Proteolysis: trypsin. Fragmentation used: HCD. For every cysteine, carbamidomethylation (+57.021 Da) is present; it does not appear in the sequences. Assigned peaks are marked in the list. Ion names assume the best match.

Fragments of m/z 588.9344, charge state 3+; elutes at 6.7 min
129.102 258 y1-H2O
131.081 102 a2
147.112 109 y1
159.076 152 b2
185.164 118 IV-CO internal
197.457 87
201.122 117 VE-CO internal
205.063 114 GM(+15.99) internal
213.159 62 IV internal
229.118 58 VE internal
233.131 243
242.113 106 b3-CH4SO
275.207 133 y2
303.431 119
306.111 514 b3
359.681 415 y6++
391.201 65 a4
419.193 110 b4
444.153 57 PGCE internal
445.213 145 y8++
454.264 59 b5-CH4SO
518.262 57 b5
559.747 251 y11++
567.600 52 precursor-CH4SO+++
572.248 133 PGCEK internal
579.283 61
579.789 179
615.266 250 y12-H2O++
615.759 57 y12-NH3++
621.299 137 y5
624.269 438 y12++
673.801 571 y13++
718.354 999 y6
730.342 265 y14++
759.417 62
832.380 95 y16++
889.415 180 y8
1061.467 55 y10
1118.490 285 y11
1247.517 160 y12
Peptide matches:
#1 TGM(+15.99)IVEGGDGNPGCEKK - 99%
Elemental formula: C70H117N21O28S2
Calculated monoisotopic mass: 1763.7818 Da
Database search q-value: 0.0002
Measured neutral mass: 1763.781 Da